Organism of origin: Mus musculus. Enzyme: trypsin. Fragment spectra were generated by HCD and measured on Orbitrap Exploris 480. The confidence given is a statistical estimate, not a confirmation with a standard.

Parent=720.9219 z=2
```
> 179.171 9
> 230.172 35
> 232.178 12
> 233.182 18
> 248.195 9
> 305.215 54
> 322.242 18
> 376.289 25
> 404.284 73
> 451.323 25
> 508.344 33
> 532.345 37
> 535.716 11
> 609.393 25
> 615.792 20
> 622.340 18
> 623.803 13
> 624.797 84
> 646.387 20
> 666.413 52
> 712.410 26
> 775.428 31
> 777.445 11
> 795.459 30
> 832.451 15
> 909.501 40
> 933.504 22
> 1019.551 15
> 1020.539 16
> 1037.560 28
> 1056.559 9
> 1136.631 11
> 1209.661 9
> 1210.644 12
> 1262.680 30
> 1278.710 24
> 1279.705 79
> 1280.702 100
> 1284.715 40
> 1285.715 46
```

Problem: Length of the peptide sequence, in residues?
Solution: The peptide has 8 residues.

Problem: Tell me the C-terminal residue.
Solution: Lysine, written K.

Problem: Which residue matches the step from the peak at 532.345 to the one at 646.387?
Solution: It works out to 114.042, which fits asparagine (N) (residue mass 114.043).

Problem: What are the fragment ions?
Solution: {"y1 +K(tmtpro)": 451.32, "y2 +G": 508.34, "y3 +T": 609.39, "y4 +G": 666.41, "y5 +E": 795.46, "y6 +N": 909.50, "y7 +Q": 1037.56, "b1 +(tmtpro)-V": 404.28, "b2 +Q": 532.35, "b3 +N": 646.39, "b4 +E": 775.43, "b5 +G": 832.45, "b6 +T": 933.50, "y5-18": 777.45, "y7-18": 1019.55, "y7-17": 1020.54, "a1": 376.29, "precursor-17(2+)": 712.41, "whole tag": 305.22}

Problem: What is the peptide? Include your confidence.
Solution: (tmtpro)-VQNEGTGK(tmtpro)
Probability correct: 99%

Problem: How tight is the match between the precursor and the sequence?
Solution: Calculation gives m/z 720.9187, hence an error of +4.4 ppm.

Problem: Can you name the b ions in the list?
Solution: b1, b2, b3, b4, b5 and b6.

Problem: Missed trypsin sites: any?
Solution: There are none.

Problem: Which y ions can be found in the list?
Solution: y1, y2, y3, y4, y5, y6 and y7.